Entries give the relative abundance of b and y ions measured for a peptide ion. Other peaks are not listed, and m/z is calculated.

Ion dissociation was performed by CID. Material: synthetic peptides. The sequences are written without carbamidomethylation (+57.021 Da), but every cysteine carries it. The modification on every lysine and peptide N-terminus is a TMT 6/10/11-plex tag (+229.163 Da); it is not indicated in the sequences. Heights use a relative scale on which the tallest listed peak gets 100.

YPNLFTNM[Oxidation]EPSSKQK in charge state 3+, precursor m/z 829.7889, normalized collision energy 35
  m=393.234 h=30 (b1)
  m=566.858 h=90 (y6^2)
  m=631.379 h=10 (y7^2)
  m=717.413 h=10 (b4)
  m=812.442 h=10 (y10^2)
  m=1048.067 h=100 (y14^2)
  m=1132.709 h=30 (y6)
  m=1355.650 h=20 (b9)

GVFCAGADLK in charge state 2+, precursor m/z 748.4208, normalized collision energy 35
  m=287.192 h=8 (b1)
  m=376.276 h=16 (y1)
  m=386.260 h=17 (b2)
  m=489.360 h=100 (y2)
  m=533.328 h=13 (b3)
  m=604.387 h=9 (y3)
  m=605.329 h=2 (y9^2)
  m=675.424 h=5 (y4)
  m=693.359 h=16 (b4)
  m=732.445 h=19 (y5)
  m=764.396 h=9 (b5)
  m=803.482 h=12 (y6)
  m=821.418 h=7 (b6)
  m=892.455 h=7 (b7)
  m=963.513 h=12 (y7)
  m=1007.482 h=100 (b8)
  m=1110.582 h=22 (y8)
  m=1120.566 h=10 (b9)
  m=1209.650 h=4 (y9)

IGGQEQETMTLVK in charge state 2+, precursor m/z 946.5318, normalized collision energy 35
  m=343.254 h=21 (b1)
  m=376.276 h=93 (y1)
  m=400.276 h=10 (b2)
  m=457.297 h=13 (b3)
  m=475.344 h=52 (y2)
  m=585.356 h=33 (b4)
  m=588.428 h=34 (y3)
  m=589.836 h=3 (y8^2)
  m=689.476 h=47 (y4)
  m=714.398 h=52 (b5)
  m=775.408 h=1 (y12^2)
  m=820.516 h=32 (y5)
  m=842.457 h=38 (b6)
  m=921.564 h=59 (y6)
  m=971.500 h=58 (b7)
  m=1050.607 h=27 (y7)
  m=1072.547 h=30 (b8)
  m=1178.665 h=43 (y8)
  m=1203.588 h=35 (b9)
  m=1304.635 h=37 (b10)
  m=1307.708 h=27 (y9)
  m=1417.719 h=48 (b11)
  m=1435.766 h=10 (y10)
  m=1492.788 h=15 (y11)
  m=1516.788 h=100 (b12)
  m=1549.809 h=74 (y12)

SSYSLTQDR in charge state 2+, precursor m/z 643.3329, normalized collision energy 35
  m=290.146 h=2 (y2)
  m=317.202 h=11 (b1)
  m=404.234 h=10 (b2)
  m=418.204 h=3 (y3)
  m=441.719 h=5 (y7^2)
  m=485.235 h=2 (y8^2)
  m=519.252 h=15 (y4)
  m=567.298 h=23 (b3)
  m=632.336 h=20 (y5)
  m=654.330 h=23 (b4)
  m=719.368 h=20 (y6)
  m=767.414 h=50 (b5)
  m=868.461 h=35 (b6)
  m=882.432 h=12 (y7)
  m=969.464 h=28 (y8)
  m=996.520 h=11 (b7)
  m=1111.547 h=100 (b8)

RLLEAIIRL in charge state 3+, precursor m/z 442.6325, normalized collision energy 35
  m=371.245 h=50 (b4^2)
  m=401.287 h=33 (y3)
  m=406.763 h=33 (b5^2)
  m=463.305 h=67 (b6^2)
  m=514.371 h=33 (y4)
  m=519.847 h=50 (b7^2)
  m=585.408 h=100 (y5)
  m=714.451 h=17 (y6)

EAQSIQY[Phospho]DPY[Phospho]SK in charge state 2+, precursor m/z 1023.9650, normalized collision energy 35
  m=359.213 h=5 (b1)
  m=376.276 h=5 (y1)
  m=430.250 h=4 (b2)
  m=463.308 h=8 (y2)
  m=558.308 h=10 (b3)
  m=645.341 h=7 (b4)
  m=701.798 h=2 (y8^2)
  m=706.337 h=4 (y3)
  m=758.425 h=10 (b5)
  m=803.390 h=100 (y4)
  m=886.483 h=9 (b6)
  m=918.417 h=9 (y5)
  m=1129.513 h=9 (b7)
  m=1161.447 h=4 (y6)
  m=1244.540 h=67 (b8)
  m=1402.589 h=2 (y8)
  m=1489.621 h=3 (y9)
  m=1584.622 h=3 (b10)
  m=1688.717 h=2 (y11)

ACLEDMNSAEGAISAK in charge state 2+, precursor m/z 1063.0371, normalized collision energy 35
  m=301.207 h=2 (b1)
  m=376.276 h=22 (y1)
  m=447.313 h=9 (y2)
  m=461.238 h=11 (b2)
  m=534.345 h=30 (y3)
  m=574.322 h=9 (b3)
  m=647.429 h=18 (y4)
  m=703.365 h=26 (b4)
  m=718.466 h=5 (y5)
  m=775.488 h=44 (y6)
  m=776.380 h=10 (y13^2)
  m=818.392 h=100 (b5)
  m=904.530 h=19 (y7)
  m=949.432 h=15 (b6)
  m=975.567 h=13 (y8)
  m=1150.507 h=11 (b8)
  m=1176.642 h=17 (y10)
  m=1221.544 h=8 (b9)
  m=1307.683 h=58 (y11)
  m=1350.587 h=29 (b10)
  m=1407.608 h=7 (b11)
  m=1422.710 h=19 (y12)
  m=1478.645 h=15 (b12)
  m=1551.752 h=9 (y13)
  m=1591.729 h=24 (b13)
  m=1664.836 h=4 (y14)
  m=1678.761 h=5 (b14)
  m=1749.798 h=5 (b15)
  m=1824.867 h=3 (y15)

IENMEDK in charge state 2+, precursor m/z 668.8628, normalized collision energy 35
  m=343.254 h=17 (b1)
  m=376.276 h=93 (y1)
  m=433.218 h=2 (y5^2)
  m=472.297 h=27 (b2)
  m=491.303 h=24 (y2)
  m=586.340 h=17 (b3)
  m=620.345 h=12 (y3)
  m=717.380 h=11 (b4)
  m=751.386 h=12 (y4)
  m=846.423 h=24 (b5)
  m=865.429 h=30 (y5)
  m=961.450 h=100 (b6)
  m=994.471 h=34 (y6)

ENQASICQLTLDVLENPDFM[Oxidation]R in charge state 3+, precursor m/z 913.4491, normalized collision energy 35
  m=322.154 h=2 (y2)
  m=359.213 h=3 (b1)
  m=469.223 h=7 (y3)
  m=473.256 h=2 (b2)
  m=568.774 h=1 (y9^2)
  m=584.250 h=3 (y4)
  m=601.314 h=3 (b3)
  m=672.351 h=16 (b4)
  m=681.302 h=73 (y5)
  m=733.353 h=6 (y12^2)
  m=759.383 h=8 (b5)
  m=789.895 h=3 (y13^2)
  m=795.345 h=100 (y6)
  m=853.925 h=6 (y14^2)
  m=872.468 h=50 (b6)
  m=924.388 h=42 (y7)
  m=933.940 h=2 (y15^2)
  m=990.482 h=1 (y16^2)
  m=1032.498 h=8 (b7)
  m=1037.472 h=33 (y8)
  m=1069.516 h=3 (y18^2)
  m=1136.541 h=7 (y9)
  m=1160.557 h=11 (b8)
  m=1251.567 h=12 (y10)
  m=1273.641 h=23 (b9)
  m=1364.651 h=3 (y11)
  m=1374.688 h=6 (b10)
  m=1465.699 h=2 (y12)
  m=1487.773 h=12 (b11)
  m=1578.783 h=1 (y13)
  m=1602.799 h=3 (b12)
  m=1701.868 h=4 (b13)